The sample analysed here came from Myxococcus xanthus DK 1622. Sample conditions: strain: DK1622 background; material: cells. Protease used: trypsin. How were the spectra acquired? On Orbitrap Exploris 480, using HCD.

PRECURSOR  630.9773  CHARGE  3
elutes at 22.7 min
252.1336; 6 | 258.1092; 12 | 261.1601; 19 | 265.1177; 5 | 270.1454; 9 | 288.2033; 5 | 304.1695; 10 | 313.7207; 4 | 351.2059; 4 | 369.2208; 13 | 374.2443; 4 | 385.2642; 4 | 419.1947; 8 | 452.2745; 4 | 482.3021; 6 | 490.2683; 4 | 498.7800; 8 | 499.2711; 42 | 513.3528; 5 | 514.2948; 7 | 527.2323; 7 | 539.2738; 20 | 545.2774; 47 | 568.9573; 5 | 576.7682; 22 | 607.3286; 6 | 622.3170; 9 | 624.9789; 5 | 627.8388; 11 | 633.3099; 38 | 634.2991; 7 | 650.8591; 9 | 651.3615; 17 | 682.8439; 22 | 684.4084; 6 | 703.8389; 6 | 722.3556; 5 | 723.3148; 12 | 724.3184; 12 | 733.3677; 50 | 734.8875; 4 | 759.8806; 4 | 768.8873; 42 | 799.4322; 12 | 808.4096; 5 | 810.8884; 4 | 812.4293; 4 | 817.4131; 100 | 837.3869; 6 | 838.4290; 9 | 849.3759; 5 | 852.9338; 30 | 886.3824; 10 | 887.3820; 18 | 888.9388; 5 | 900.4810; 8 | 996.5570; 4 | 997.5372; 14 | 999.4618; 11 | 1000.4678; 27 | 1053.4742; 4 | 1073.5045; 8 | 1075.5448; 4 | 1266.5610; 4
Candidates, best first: {"GEAPATVLVTDDDERFR": 0.99}
PTMs: none
Elemental formula: C80H127N23O30
Theoretical neutral mass: 1889.9119 Da
Precursor mass error: -1.0 ppm
Protein match: DNA-binding response regulator, Fis family (MXAN_6224, Q1CZ18)
Protein's organism: Myxococcus xanthus
Neutral mass: 1889.910 Da
Stretches of unproven order: G1-E2, T10-D11, E14-R17
Peaks accounted for:
252.1336	int(PAT-H2O)
258.1092	b3
270.1454	int(PAT)
304.1695	y4(2+)
419.1947	y6(2+)
527.2323	y8(2+)
545.2774	y14(3+)
568.9573	y15(3+)
576.7682	y9(2+)
607.3286	y4
624.9789	precursor-H2O(3+)
633.3099	y10(2+)
682.8439	y11(2+)
722.3556	y5
733.3677	y12(2+)
759.8806	y13-H2O(2+)
768.8873	y13(2+)
808.4096	y14-H2O(2+)
817.4131	y14(2+)
837.3869	y6
852.9338	y15(2+)